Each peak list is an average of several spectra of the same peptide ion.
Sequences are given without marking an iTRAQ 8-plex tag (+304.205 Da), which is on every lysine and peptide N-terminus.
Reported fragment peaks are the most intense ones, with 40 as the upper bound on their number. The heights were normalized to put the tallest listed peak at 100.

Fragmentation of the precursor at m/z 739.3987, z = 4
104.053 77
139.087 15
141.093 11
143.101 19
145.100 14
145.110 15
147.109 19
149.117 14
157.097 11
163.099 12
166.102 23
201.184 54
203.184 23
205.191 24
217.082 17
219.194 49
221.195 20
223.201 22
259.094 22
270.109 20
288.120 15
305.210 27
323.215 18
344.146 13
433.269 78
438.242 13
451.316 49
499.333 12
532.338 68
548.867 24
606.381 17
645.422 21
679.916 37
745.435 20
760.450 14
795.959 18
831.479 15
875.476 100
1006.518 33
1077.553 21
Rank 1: QVIDDMATDATMFDVNKK
Certainty: near certain
Not ruled out: nothing close
PTMs: only the fixed ones; Theoretical neutral mass: 2953.5657 Da; Explained intensity: 64%; Backbone bonds with an ion: 15 of 17; Protein match: Uncharacterized lipoprotein YdcL (ydcL, P64451); Organism: Escherichia coli
Fragment ions: imm. M 104.05, internal TD 217.08, internal ATD-H2O 270.11, internal ATD 288.12, tag ion 305.21, internal IDD 344.15, b1 433.27, y1 451.32, y3²⁺ 499.33, b2 532.34, y4²⁺ 548.87, y5²⁺ 606.38, b3 645.42, y6²⁺ 679.92, y7²⁺ 745.44, b4 760.45, y8²⁺ 795.96, y9²⁺ 831.48, b5 875.48, b6 1006.52, b7 1077.55

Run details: Biological source: Escherichia coli. Which fragmentation method? HCD.